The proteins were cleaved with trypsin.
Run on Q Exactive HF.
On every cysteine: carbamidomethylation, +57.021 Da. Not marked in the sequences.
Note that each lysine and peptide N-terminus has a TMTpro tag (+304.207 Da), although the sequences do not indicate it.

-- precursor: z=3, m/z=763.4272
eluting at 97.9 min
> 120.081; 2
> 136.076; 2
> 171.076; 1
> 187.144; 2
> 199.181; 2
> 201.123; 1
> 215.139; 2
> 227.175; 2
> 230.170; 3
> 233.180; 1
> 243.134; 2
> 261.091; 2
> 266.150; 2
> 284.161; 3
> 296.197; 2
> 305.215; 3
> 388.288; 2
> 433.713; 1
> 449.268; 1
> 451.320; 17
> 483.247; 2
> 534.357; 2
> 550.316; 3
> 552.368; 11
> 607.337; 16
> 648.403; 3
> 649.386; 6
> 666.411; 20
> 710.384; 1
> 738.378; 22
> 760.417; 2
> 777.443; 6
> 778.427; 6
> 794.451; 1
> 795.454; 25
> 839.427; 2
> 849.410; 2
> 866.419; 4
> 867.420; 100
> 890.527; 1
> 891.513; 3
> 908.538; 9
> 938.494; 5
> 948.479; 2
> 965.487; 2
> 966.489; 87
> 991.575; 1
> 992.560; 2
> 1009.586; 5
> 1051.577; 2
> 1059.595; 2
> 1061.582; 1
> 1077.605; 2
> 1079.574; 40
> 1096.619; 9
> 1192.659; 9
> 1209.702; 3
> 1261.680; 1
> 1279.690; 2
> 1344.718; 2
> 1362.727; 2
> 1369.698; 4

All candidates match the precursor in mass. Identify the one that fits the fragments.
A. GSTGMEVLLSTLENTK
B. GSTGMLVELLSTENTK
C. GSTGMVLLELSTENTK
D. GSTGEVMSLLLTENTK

Choose A, GSTGMEVLLSTLENTK. Matching b and y ions: 17 for A, 12 for B, 10 for C and 10 for D.

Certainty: high
Annotated peaks:
187.14 → internal TL-CO
199.18 → internal LL-CO
201.12 → internal LS
215.14 → internal TL
227.18 → internal LL
243.13 → internal LE
261.09 → internal ME
305.22 → whole tag
449.27 → b2
451.32 → y1
534.36 → y2-H2O
550.32 → b3
552.37 → y2
607.34 → b4
648.40 → y3-H2O
649.39 → y3-NH3
666.41 → y3
710.38 → a5
738.38 → b5
777.44 → y4-H2O
778.43 → y4-NH3
795.45 → y4
839.43 → a6
849.41 → b6-H2O
867.42 → b6
890.53 → y5-H2O
891.51 → y5-NH3
908.54 → y5
938.49 → a7
948.48 → b7-H2O
966.49 → b7
991.58 → y6-H2O
992.56 → y6-NH3
1009.59 → y6
1051.58 → a8
1079.57 → b8
1096.62 → y7
1192.66 → b9
1209.70 → y8
1261.68 → b10-H2O
1279.69 → b10
1362.73 → b11-H2O